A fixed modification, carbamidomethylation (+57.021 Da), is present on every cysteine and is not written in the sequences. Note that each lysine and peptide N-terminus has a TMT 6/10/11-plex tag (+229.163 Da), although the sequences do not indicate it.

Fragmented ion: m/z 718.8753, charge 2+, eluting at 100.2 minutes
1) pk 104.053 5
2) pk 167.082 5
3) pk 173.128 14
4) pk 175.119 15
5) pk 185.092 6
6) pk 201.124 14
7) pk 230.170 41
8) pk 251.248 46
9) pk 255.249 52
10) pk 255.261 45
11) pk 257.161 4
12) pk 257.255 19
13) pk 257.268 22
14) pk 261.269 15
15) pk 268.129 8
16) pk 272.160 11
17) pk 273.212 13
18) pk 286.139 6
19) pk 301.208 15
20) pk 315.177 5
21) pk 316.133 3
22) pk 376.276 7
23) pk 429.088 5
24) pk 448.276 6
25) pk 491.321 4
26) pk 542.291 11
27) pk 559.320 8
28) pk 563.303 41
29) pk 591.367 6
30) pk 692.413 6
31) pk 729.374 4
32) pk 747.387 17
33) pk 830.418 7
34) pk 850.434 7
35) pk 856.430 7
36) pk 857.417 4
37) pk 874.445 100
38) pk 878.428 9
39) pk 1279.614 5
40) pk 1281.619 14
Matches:
  AFDPSMPSTVR: 0.99
PTMs: only the fixed ones
Molecular formula: C60[13C]4H102N15[15N]O19S
Monoisotopic mass: 1435.7332 Da
Precursor mass error: +2.0 ppm
Backbone bonds with an ion: 6 of 10
Taxon: Cyprinodon variegatus
Measured neutral mass: 1435.736 Da
Stretches of unproven order: P4-S5, P7-V10
What each peak is:
m/z 104.05: imm(M)
m/z 167.08: internal-PS-18
m/z 173.13: internal-TV-28
m/z 175.12: y1
m/z 185.09: internal-PS
m/z 201.12: internal-TV
m/z 230.17: tag ion
m/z 257.16: y2-17
m/z 268.13: internal-PST-18
m/z 273.21: a1
m/z 286.14: internal-PST
m/z 301.21: b1
m/z 316.13: internal-PSM
m/z 448.28: b2
m/z 542.29: y5-17
m/z 559.32: y5
m/z 563.30: b3
m/z 729.37: b5-18
m/z 747.39: b5
m/z 850.43: a6
m/z 856.43: y8-18
m/z 857.42: y8-17
m/z 874.45: y8
m/z 878.43: b6

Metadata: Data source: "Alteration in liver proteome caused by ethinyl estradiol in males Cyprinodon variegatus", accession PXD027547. The material is from Cyprinodon variegatus. Experimental condition: run type: fraction series; material: liver; sex: male; TMT mix: 5 ethinyl estradiol 100 ng/L pools and 5 solvent control (DMSO) pools; time: 7 days exposure. The proteins had been digested by trypsin. Mass spectrometer used: LTQ Orbitrap Elite.